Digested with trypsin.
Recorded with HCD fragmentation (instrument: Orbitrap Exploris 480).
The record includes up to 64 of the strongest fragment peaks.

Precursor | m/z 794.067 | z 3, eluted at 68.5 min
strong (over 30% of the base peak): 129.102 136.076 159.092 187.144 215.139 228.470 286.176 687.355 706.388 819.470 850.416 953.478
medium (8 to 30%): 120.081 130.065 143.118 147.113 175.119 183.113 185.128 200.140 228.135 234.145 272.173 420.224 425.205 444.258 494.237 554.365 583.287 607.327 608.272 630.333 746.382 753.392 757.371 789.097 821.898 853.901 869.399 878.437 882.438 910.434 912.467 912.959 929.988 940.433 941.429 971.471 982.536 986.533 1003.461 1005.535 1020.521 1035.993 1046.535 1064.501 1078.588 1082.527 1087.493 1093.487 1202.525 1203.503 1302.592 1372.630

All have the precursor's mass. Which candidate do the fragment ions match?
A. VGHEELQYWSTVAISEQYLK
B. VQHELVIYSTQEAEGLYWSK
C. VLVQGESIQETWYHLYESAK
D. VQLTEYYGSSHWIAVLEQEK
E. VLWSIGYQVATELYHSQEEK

Answer: B
The number of matched b and y ions is 1 for A, 14 for B, 1 for C, 2 for D and 1 for E.

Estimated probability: 99%
Fragment annotation: y1 = 147.113, y2 = 234.145, y3 = 420.224, y4 = 583.287, y6 = 753.392, y7 = 882.438, y8 = 953.478, y9 = 1082.527, b2 = 228.135, b4 = 494.237, b5 = 607.327, b6 = 706.388, b7 = 819.470, b8 = 982.536, y1-H2O = 129.102, y9-H2O = 1064.501, y15-H2O++ = 878.437, a2 = 200.140, imm Y = 136.076, imm W = 159.092
Another precursor seems to contribute: YDTVLKDEEPGDGLYGWTAPR/3 at m/z 794.71, with y1 = 175.119, y2 = 272.173, y4 = 444.258, y5 = 630.333, y6 = 687.355, y7 = 850.416, y9 = 1020.521